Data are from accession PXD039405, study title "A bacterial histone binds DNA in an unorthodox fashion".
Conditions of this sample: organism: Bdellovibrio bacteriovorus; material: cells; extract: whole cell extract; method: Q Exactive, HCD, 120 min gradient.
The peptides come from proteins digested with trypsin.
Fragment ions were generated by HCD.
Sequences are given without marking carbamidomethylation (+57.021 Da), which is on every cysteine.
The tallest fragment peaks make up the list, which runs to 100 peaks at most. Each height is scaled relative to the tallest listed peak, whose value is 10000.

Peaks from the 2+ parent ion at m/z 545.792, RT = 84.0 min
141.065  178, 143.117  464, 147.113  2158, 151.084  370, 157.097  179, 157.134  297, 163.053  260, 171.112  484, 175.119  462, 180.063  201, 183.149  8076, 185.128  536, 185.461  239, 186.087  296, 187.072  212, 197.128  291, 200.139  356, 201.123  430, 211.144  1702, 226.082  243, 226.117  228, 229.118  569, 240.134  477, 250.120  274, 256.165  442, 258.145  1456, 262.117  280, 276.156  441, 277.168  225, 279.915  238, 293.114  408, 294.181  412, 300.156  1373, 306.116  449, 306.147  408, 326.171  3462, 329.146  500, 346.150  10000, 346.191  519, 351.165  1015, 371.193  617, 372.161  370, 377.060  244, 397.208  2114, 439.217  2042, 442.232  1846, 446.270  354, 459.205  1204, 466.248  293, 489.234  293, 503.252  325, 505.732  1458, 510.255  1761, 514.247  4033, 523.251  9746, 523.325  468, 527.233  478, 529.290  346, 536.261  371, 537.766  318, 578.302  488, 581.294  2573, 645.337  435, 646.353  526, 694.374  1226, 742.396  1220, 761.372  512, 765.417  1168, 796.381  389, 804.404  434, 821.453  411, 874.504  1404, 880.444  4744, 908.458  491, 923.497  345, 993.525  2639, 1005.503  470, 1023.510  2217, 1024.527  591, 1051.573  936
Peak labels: y1+ +K 147.113 | y2+ +E 276.156 | y3+ +Y 439.217 | y4+ +A 510.255 | y5+ +A 581.294 | y6+ +I 694.374 | y7+ +A 765.417 | y8+ +D 880.444 | y9+ +L 993.525 | b2+ +PL 211.144 | b3+ +D 326.171 | b4+ +A 397.208 | y2-H2O+ 258.145 | a2+ 183.149 | int AIA 256.165 | int LDA 300.156 | int AAY 306.147 | int DAIA 371.193
Peptide: PLDAIAAYEK, confident
Elemental formula: C50H79N11O16
Share of listed intensity explained: 42%
Order not fixed by the main ion series: none